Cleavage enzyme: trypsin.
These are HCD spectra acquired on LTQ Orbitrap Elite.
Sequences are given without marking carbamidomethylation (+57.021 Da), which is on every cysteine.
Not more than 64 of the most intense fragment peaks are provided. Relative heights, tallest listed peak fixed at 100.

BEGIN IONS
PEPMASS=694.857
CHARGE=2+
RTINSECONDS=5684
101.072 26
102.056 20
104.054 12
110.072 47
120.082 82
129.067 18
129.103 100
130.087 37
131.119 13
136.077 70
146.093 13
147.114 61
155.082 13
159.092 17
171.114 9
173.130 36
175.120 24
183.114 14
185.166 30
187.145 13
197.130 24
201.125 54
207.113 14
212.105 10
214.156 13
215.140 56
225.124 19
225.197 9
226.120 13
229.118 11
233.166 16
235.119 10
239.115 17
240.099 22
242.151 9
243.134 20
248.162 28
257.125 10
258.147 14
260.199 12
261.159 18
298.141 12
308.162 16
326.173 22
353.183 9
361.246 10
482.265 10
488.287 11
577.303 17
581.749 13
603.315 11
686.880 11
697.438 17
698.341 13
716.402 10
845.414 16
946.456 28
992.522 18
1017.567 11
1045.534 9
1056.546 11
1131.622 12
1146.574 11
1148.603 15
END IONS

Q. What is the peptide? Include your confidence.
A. ELTVTFTDAYTK (secure)

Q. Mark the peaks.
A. 129.103 y1-H2O | 120.082 imm. F | 136.077 imm. Y | 147.114 y1 | 215.140 a2 | 130.087 y1-NH3 | 946.456 y8 | 248.162 y2 | 326.173 b3-H2O | 243.134 b2 | 102.056 a1 | 225.124 b2-H2O | 845.414 y7 | 698.341 y6 | 1146.574 y10 | 482.265 y4 | 1045.534 y9
Probably mixed in: QQITSIIDNLNK (2+, m/z 693.89): 257.125 b2 | 261.159 y2 | 488.287 y4 | 603.315 y5 | 716.402 y6 | 1017.567 y9